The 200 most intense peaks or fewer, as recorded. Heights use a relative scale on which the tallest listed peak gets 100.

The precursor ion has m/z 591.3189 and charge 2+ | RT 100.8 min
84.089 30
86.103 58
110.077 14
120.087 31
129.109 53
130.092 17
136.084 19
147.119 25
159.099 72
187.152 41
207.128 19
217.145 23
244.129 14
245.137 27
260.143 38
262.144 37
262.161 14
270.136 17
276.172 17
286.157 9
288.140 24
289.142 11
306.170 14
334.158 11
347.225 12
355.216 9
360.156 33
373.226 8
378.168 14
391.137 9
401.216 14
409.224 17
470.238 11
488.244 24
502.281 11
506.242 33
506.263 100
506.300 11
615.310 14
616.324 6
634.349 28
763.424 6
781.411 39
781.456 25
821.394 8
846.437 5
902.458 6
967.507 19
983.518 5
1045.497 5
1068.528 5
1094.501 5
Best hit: LTWFKPFDK (confident, 99%)
Monoisotopic mass: 1180.6281 Da; Share of listed intensity explained: 32%; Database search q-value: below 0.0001; From protein: Acetyl-coenzyme A synthetase (acsA, O25686); Protein positions: 55-63; Precursor neutral mass: 1180.623 Da; Residues whose order the peaks leave open: D8-K9
Fragment assignments:
mz,ion
244.129,y2-H2O+
262.144,y2+
360.156,int PFD
373.226,a3+
401.216,b3+
409.224,y3+
488.244,y4-H2O+
506.263,y4+
616.324,y5-H2O+
634.349,y5+
763.424,y6-H2O+
781.411,y6+
902.458,b7-H2O+
967.507,y7+
1068.528,y8+

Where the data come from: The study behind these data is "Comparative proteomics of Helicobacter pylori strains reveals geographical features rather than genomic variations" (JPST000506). Sample details: organism: Helicobacter pylori. Cleaved with trypsin.